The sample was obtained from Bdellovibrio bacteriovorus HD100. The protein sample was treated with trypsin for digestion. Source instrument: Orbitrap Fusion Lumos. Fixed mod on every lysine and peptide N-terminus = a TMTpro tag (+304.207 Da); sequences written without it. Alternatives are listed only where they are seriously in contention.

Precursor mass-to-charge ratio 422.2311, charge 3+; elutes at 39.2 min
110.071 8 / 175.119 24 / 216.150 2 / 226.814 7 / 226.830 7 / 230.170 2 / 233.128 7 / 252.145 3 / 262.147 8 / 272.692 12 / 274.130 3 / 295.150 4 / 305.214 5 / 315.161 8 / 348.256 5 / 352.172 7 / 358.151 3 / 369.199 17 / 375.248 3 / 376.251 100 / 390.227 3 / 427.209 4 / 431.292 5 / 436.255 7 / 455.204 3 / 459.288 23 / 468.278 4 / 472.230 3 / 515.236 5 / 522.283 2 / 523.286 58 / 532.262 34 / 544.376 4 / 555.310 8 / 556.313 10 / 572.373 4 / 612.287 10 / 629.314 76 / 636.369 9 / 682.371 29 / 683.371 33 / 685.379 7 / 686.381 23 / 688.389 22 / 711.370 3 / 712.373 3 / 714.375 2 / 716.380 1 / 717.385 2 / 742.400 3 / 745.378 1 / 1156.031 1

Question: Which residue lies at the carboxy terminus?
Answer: Arginine (R)

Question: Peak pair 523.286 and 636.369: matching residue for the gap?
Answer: gap=113.083; residue=leucine or isoleucine (L/I); residue mass=113.084

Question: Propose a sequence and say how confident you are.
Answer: AM(+15.99)IPYGHR (99%)

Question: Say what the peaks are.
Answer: y_1 +R (175.119); y_3 +GH (369.199); y_4 +Y (532.262); y_5 +P (629.314); y_5++ (315.161); y_6 +I (742.400); b_1 +A (376.251); b_2 +M(+15.99) (523.286); b_3 +I (636.369); y_2-NH3 (295.150); y_3-NH3 (352.172); y_4-NH3 (515.236); y_5-NH3 (612.287); b_2-CH4SO (459.288); b_3-CH4SO (572.373); a_1 (348.256); internal YGH (358.151); internal PYGH (455.204); imm(H) (110.071); tag ion (305.214)

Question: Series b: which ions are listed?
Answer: b1, b2 and b3.

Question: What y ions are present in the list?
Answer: y1, y3, y4, y5 and y6.

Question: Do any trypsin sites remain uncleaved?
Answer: Zero missed sites.